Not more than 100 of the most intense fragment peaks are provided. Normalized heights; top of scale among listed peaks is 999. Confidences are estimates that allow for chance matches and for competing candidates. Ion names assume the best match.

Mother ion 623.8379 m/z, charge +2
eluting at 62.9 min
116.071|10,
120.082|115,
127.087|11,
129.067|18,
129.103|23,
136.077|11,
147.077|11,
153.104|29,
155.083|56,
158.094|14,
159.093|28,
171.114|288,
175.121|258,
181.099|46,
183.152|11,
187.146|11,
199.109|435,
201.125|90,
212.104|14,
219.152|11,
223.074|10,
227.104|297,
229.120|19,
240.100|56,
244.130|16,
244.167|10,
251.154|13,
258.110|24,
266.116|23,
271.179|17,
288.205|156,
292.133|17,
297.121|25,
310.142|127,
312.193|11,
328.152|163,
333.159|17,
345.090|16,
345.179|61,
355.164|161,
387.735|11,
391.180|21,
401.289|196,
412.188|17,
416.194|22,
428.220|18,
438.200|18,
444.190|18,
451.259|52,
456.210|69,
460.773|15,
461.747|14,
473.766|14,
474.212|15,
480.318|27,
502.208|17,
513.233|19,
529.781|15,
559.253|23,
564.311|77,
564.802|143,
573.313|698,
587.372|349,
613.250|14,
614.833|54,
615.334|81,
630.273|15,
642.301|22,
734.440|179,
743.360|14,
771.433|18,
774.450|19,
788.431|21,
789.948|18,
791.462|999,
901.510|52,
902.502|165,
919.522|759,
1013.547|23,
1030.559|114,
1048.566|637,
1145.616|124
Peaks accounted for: Imm-F 120.08, y1-17 158.09, Imm-W 159.09, a2 171.11, y1 175.12, b2-18 181.10, b2 199.11, internal PE 227.10, internal EQ-18 240.10, internal EQ 258.11, y2-17 271.18, y2 288.21, b3-18 310.14, b3 328.15, internal QGF 333.16, internal PEQ 355.16, internal GFW 391.18, y3 401.29, internal PEQG 412.19, a4 428.22, b4-18 438.20, b4 456.21, b5 513.23, internal PEQGF 559.25, y9-18^2 564.31, y9-17^2 564.80, y9^2 573.31, y4 587.37, precursor-18^2 614.83, precursor-18^2 13C 615.33, y5 734.44, y6 791.46, y7-17 902.50, y7 919.52, y8-18 1030.56, y8 1048.57, y9 1145.62
First choice: TPEQGFWLLR
P(correct): 0.99
Modifications: none; Chemical formula: C59H87N15O15; Error: +8.5 ppm; Share of listed intensity explained: 88%; Bonds covered: 9 of 9; From protein: E3 ubiquitin-protein ligase TRIM69 (TRIM69, Q86WT6); Position in protein: 408-417; Organism: Homo sapiens; Measured neutral mass: 1245.661 Da

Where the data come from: organism=Homo sapiens. Fragmentation: HCD.